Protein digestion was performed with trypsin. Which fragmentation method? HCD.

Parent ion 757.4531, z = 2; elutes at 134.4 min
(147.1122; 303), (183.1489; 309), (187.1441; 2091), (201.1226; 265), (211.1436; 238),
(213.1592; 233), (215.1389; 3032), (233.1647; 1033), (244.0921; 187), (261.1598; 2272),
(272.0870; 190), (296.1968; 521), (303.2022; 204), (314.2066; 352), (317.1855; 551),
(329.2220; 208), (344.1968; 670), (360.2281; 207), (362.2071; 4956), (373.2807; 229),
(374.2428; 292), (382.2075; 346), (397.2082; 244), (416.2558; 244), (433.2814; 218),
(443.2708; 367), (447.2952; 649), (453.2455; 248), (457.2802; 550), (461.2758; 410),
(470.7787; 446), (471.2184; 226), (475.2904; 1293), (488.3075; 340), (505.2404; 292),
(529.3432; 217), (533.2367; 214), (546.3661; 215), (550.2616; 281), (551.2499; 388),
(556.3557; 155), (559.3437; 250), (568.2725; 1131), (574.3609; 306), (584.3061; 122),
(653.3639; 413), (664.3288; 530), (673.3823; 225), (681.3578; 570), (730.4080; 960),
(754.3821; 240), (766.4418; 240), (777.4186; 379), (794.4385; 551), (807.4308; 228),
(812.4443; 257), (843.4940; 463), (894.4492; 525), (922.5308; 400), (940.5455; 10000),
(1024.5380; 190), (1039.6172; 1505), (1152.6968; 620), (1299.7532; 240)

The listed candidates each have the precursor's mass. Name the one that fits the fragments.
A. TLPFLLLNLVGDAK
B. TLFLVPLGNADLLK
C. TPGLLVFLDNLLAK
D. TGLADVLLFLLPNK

Pick B, TLFLVPLGNADLLK. Count of matched b and y ions: 3 for A, 15 for B, 2 for C and 2 for D.

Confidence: very high
Identified fragments:
mz,ion
147.1122,y1
183.1489,internal PL-CO
187.1441,a2
211.1436,internal PL
213.1592,internal LV
215.1389,b2
233.1647,internal LF-CO
261.1598,internal LF
344.1968,b3-H2O
360.2281,internal FLV
362.2071,b3
373.2807,y3
374.2428,internal LFL
382.2075,internal PLGN
447.2952,a4
453.2455,internal PLGNA
457.2802,b4-H2O
470.7787,y9 2+
475.2904,b4
488.3075,y4
546.3661,a5
559.3437,y5
568.2725,internal PLGNAD
574.3609,b5
673.3823,y6
730.4080,y7
843.4940,y8
922.5308,y9-H2O
940.5455,y9
1039.6172,y10
1152.6968,y11